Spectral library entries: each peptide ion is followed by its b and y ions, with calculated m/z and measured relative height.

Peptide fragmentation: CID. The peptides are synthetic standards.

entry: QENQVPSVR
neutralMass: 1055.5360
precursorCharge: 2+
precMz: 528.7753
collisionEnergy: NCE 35
msms:
  175.119: 2  # y1+
  258.108: 3  # b2+
  361.219: 3  # y3+
  372.151: 3  # b3+
  400.225: 2  # y7++
  458.272: 100  # y4+
  464.746: 1  # y8++
  500.210: 3  # b4+
  557.341: 13  # y5+
  599.278: 10  # b5+
  685.399: 3  # y6+
  799.442: 8  # y7+

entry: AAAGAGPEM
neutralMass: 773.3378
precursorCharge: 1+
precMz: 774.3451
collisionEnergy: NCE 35
msms:
  271.140: 2  # b4+
  279.101: 1  # y2+
  342.177: 6  # b5+
  376.154: 68  # y3+
  399.199: 19  # b6+
  433.175: 92  # y4+
  496.251: 3  # b7+
  504.212: 26  # y5+
  561.234: 86  # y6+
  625.294: 81  # b8+
  632.271: 100  # y7+
  703.308: 3  # y8+

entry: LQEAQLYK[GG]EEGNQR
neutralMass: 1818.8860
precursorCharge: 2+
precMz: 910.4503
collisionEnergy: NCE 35
msms:
  303.178: 5  # y2+
  371.193: 8  # b3+
  417.220: 8  # y3+
  442.230: 12  # b4+
  474.242: 47  # y4+
  569.268: 1  # y8++
  570.288: 8  # b5+
  603.284: 40  # y5+
  625.810: 3  # y9++
  683.372: 19  # b6+
  689.839: 3  # y10++
  725.358: 16  # y11++
  732.327: 76  # y6+
  759.365: 1  # b12++
  789.879: 37  # y12++
  846.436: 23  # b7+
  853.908: 64  # y13++
  974.465: 80  # y7+
  1088.573: 28  # b8+
  1137.528: 100  # y8+
  1217.616: 17  # b9+
  1250.612: 51  # y9+
  1346.659: 23  # b10+
  1378.671: 29  # y10+
  1403.680: 5  # b11+
  1449.708: 15  # y11+
  1517.723: 5  # b12+
  1578.751: 11  # y12+
  1645.782: 8  # b13+

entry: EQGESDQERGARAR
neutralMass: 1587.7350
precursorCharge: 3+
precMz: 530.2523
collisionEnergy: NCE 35
msms:
  175.119: 1  # y1+
  258.108: 4  # b2+
  265.662: 1  # y5++
  315.130: 5  # b3+
  343.712: 23  # y6++
  408.233: 2  # y7++
  444.173: 7  # b4+
  472.263: 67  # y8++
  473.294: 6  # y4+
  530.316: 1  # y5+
  573.292: 32  # y10++
  637.813: 4  # y11++
  646.231: 5  # b6+
  666.324: 100  # y12++
  707.819: 3  # b13++
  730.353: 3  # y13++

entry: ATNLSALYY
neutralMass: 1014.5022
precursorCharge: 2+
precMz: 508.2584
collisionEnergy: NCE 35
msms:
  182.081: 50  # y1+
  287.135: 5  # b3+
  345.145: 64  # y2+
  400.219: 38  # b4+
  458.229: 41  # y3+
  487.251: 45  # b5+
  529.266: 54  # y4+
  558.288: 42  # b6+
  616.298: 59  # y5+
  671.372: 65  # b7+
  729.382: 2  # y6+
  834.436: 100  # b8+
  843.425: 2  # y7+

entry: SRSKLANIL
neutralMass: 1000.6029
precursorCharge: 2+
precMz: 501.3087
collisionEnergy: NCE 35
msms:
  244.140: 8  # b2+
  245.186: 8  # y2+
  322.198: 3  # b6++
  331.172: 3  # b3+
  336.226: 3  # y6++
  379.219: 11  # b7++
  430.266: 2  # y4+
  435.761: 100  # b8++
  459.267: 11  # b4+
  572.352: 18  # b5+
  643.389: 29  # b6+
  757.432: 18  # b7+
  758.477: 9  # y7+
  870.516: 2  # b8+

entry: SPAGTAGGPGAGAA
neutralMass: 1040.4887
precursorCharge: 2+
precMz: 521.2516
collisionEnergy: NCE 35
msms:
  185.092: 7  # b2+
  218.114: 29  # y3+
  256.129: 14  # b3+
  346.172: 43  # y5+
  414.198: 57  # b5+
  443.225: 79  # y6+
  485.235: 100  # b6+
  500.246: 71  # y7+
  542.257: 14  # b7+
  557.268: 50  # y8+
  599.278: 29  # b8+
  628.305: 64  # y9+
  696.331: 7  # b9+
  729.353: 7  # y10+
  753.353: 14  # b10+
  786.374: 43  # y11+
  824.390: 93  # b11+
  881.411: 64  # b12+
  952.448: 14  # b13+

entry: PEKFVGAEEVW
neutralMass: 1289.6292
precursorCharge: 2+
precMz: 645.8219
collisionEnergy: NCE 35
msms:
  205.097: 19  # y1+
  227.103: 3  # b2+
  304.166: 8  # y2+
  355.198: 9  # b3+
  429.721: 5  # b8++
  433.208: 2  # y3+
  494.243: 40  # b9++
  502.266: 11  # b4+
  532.774: 3  # y9++
  543.777: 100  # b10++
  562.251: 5  # y4+
  597.295: 2  # y10++
  601.334: 25  # b5+
  633.288: 3  # y5+
  658.356: 5  # b6+
  690.309: 5  # y6+
  729.393: 17  # b7+
  789.378: 6  # y7+
  858.436: 11  # b8+
  936.446: 4  # y8+
  987.478: 29  # b9+
  1064.541: 6  # y9+
  1086.547: 92  # b10+
  1193.584: 2  # y10+

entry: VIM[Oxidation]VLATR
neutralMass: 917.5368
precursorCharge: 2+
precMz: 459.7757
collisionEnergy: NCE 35
msms:
  175.119: 7  # y1+
  213.160: 27  # b2+
  276.167: 16  # y2+
  347.204: 44  # y3+
  353.699: 42  # y6++
  360.195: 43  # b3+
  410.241: 21  # y7++
  559.356: 44  # y5+
  572.348: 24  # b5+
  643.385: 13  # b6+
  706.392: 100  # y6+
  744.432: 3  # b7+
  819.476: 1  # y7+

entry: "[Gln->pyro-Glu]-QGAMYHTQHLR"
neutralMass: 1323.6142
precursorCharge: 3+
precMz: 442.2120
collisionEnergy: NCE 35
msms:
  169.061: 3  # b2+
  175.119: 6  # y1+
  213.135: 4  # y3++
  240.098: 4  # b3+
  288.203: 8  # y2+
  327.688: 18  # y5++
  336.134: 2  # b6++
  371.138: 11  # b4+
  386.658: 17  # b7++
  396.217: 53  # y6++
  425.262: 24  # y3+
  477.749: 100  # y7++
  519.217: 5  # b9++
  534.202: 6  # b5+
  543.269: 40  # y8++
  553.320: 6  # y4+
  575.759: 2  # b10++
  578.788: 7  # y9++
  607.298: 2  # y10++
  654.368: 22  # y5+
  671.261: 4  # b6+
  772.308: 2  # b7+
  900.367: 1  # b8+